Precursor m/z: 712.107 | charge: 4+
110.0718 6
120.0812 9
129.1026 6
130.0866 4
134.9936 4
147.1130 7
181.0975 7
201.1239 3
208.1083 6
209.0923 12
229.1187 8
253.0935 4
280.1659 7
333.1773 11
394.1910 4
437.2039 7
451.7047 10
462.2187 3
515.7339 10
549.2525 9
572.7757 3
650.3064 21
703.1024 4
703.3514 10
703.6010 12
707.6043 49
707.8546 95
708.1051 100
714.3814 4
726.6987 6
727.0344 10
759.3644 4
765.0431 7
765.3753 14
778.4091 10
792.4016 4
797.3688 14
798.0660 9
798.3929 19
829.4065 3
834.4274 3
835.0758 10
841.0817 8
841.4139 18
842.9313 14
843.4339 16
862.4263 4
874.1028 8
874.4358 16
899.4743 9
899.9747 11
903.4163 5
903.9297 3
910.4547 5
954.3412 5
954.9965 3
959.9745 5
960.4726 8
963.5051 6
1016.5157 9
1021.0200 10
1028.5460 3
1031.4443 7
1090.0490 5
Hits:
1) QPVEVDHDQLEQFRTLLFTSEGEK (99%)
PTMs: none
Elemental formula: C125H193N33O43
Calculated monoisotopic mass: 2844.3930 Da
Share of listed intensity explained: 85%
Bond coverage: 18 of 23
From protein: Carbonic anhydrase 5B, mitochondrial (CA5B, Q9Y2D0)
Protein's organism: Homo sapiens
Fragment matches: 708.1051 (precursor-17^4+ isotope); 707.8546 (precursor-17^4+); 707.6043 (precursor-18^4+); 650.3064 (y6); 841.4139 (y21^3+ isotope); 843.4339 (y14^2+ isotope); 874.4358 (y22^3+ isotope); 765.3753 (y19^3+ isotope); 842.9313 (y14^2+); 797.3688 (y7); 209.0923 (b2-17); 899.9747 (y15^2+ isotope); 333.1773 (y3); 727.0344 (y18^3+ isotope); 515.7339 (b9-18^2+); 1021.0200 (y17^2+); 778.4091 (y13^2+); 451.7047 (b8-18^2+); 120.0812 (imm(F)); 798.0660 (y20^3+); 1016.5157 (b17-17^2+); 899.4743 (y15^2+); 549.2525 (y5); 841.0817 (y21^3+); 874.1028 (y22^3+); 229.1187 (int(VE)); 960.4726 (b16-17^2+ isotope); 765.0431 (y19^3+); 1031.4443 (b9-17); 147.1130 (y1); 437.2039 (b4-17); 963.5051 (y16^2+); 208.1083 (b2-18); 110.0718 (imm(H)); 129.1026 (y1-18); 726.6987 (y18^3+); 959.9745 (b16-17^2+); 910.4547 (y8); 1090.0490 (b18-17^2+); 714.3814 (y12^2+); 394.1910 (b7-18^2+); 253.0935 (int(DH)); 130.0866 (y1-17); 462.2187 (y4); 954.9965 (y16-17^2+); 201.1239 (int(VE-28))

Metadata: The sample was prepared from Homo sapiens. Digestion enzyme: trypsin. Fragmentation = HCD.